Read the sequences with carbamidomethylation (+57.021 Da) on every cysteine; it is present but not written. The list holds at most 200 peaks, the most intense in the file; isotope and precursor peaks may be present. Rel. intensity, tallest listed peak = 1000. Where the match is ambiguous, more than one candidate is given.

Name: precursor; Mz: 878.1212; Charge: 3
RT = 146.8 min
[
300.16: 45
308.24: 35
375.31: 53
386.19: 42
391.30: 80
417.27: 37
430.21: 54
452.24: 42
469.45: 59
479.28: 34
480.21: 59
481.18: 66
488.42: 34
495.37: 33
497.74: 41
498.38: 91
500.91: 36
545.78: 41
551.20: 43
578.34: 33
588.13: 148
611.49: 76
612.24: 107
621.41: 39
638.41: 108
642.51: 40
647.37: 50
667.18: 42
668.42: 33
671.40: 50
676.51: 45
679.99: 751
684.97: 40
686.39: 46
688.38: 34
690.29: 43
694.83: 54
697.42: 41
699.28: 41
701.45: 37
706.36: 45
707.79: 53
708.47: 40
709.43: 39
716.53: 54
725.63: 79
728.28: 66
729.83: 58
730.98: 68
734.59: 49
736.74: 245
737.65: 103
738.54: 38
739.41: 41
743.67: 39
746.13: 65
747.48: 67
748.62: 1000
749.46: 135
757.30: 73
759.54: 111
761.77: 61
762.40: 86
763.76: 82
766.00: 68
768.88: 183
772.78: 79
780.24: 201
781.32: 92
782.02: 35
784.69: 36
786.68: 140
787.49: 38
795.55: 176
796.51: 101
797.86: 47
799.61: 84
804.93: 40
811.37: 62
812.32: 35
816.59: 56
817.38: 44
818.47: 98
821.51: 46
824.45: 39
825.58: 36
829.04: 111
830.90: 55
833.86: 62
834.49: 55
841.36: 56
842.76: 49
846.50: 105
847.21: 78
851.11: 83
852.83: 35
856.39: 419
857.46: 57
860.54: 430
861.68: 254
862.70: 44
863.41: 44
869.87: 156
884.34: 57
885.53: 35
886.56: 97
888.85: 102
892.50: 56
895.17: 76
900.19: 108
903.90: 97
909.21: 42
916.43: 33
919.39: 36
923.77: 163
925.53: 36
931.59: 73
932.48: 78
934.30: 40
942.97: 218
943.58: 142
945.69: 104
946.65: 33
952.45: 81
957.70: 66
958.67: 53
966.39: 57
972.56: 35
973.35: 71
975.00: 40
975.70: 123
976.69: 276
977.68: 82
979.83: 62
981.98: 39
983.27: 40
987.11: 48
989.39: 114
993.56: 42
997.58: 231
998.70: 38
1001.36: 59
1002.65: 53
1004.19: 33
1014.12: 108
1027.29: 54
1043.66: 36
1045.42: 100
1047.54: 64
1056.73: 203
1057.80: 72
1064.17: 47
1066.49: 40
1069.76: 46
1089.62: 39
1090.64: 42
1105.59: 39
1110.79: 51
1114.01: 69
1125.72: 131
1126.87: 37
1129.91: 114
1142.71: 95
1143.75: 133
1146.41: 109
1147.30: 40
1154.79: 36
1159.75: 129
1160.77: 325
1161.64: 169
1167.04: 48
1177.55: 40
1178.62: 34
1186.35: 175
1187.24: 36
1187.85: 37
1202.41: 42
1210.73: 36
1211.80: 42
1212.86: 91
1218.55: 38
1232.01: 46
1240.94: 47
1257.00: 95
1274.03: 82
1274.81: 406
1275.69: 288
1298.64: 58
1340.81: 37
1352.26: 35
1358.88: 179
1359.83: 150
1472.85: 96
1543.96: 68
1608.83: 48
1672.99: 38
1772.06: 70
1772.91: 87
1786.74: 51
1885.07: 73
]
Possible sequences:
#1 VIGISDANGGLYNPDGLDIPYLLDK (prob. 50%)
#2 VIGISDANGGLYNPDGIDIPYLLDK (prob. 50%)
I/L variants: identical fragment masses.
Assignments for the leading candidate: 748.62 y6, 679.99 y12^2, 1274.81 b13, 1160.77 b12, 1275.69 b13 13C, 976.69 y8, 861.68 y7, 997.58 b11, 1358.88 y12, 1186.35 b23^2, 1161.64 b12 13C, 1359.83 y12 13C, 749.46 y6 13C, 1143.75 b12-17, 1125.72 y21^2, 989.39 y18^2, 1129.91 b22^2, 829.04 b17^2, 818.47 y14^2, 903.90 y16^2, 886.56 b18^2, 1472.85 y13, 1142.71 b12-18, 1772.91 b18 13C, 799.61 a9, 977.68 y8 13C, 763.76 b16-18^2, 1885.07 b19, 1772.06 b18, 1543.96 b16, 862.70 y7 13C, 998.70 b11 13C, 1210.73 y23^2, 488.42 y4

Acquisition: Source species: Bacillus subtilis subsp. subtilis str. 168. Conditions of this sample: strain: 168 trp+; material: cells; extract: trypsin digest; method: LTQ Orbitrap Elite, CID. The peptides come from proteins digested with trypsin. Dissociation method: CID. Fragment masses are of low resolution, good to about 0.5 m/z.